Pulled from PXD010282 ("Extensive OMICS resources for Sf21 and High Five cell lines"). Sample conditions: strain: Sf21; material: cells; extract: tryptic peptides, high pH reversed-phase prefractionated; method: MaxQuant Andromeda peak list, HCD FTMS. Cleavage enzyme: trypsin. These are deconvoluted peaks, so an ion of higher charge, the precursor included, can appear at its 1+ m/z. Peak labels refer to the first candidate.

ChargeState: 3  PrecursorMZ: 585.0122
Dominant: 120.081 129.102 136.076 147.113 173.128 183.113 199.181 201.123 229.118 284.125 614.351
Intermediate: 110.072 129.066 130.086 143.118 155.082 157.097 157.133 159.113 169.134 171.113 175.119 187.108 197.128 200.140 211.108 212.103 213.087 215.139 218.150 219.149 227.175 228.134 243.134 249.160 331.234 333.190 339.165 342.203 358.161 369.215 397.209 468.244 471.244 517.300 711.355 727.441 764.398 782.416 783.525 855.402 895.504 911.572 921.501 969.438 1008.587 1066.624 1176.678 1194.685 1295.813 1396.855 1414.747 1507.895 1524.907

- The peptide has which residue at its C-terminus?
  The residue is lysine (K).

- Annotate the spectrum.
  a2 201.123 | y6 614.351 | y1-18 129.102 | y1 147.113 | b2 229.118 | PGE internal 284.125 | y13 1396.855 | y14 1524.907 | y2 218.150 | y1-17 130.086 | LPGE internal 397.209 | y12 1295.813 | b2-18 211.108 | y3 331.234 | b3-18 339.165 | b7-18 782.416 | b8-18 895.504 | b9-18 1008.587 | y14-17 1507.895 | y7 727.441 | PGELA internal 468.244 | y5 517.300 | y2-18 200.140

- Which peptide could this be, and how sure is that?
  EVQTSVRLLLPGELAK (high, 99%)